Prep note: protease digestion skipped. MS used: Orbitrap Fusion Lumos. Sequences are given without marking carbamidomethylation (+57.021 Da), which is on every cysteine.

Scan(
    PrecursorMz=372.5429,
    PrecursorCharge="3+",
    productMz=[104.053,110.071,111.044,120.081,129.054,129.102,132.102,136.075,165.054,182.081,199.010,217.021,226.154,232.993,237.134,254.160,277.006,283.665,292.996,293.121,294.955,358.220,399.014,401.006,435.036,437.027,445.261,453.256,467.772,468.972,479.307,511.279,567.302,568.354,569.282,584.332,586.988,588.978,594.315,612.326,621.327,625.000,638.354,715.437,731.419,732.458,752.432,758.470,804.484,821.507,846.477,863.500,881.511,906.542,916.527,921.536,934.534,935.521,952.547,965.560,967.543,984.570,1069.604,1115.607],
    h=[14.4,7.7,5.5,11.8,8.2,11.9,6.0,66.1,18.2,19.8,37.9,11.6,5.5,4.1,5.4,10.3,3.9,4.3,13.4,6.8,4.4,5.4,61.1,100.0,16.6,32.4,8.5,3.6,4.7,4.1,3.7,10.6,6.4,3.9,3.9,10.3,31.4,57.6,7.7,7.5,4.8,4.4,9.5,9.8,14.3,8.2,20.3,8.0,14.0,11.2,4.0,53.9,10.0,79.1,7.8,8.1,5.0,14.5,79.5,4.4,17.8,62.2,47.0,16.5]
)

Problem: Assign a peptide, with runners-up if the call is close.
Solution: MPRPRPKAY [99%]

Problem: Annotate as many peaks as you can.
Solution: 906.542 a_8; 136.075 Y immonium; 984.570 y_8; 863.500 b_7; 182.081 y_1; 967.543 y_8-NH3; 1115.607 p; 104.053 M immonium; 731.419 y_6; 638.354 b_5; 732.458 int PRPRPK; 916.527 b_8-H2O; 934.534 b_8; 621.327 b_5-NH3; 467.772 b_8++; 846.477 b_7-NH3; 479.307 int PRPK

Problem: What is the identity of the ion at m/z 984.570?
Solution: Peak at m/z 984.570, assigned y_8: the last 8 residues (PRPRPKAY), charge 1+.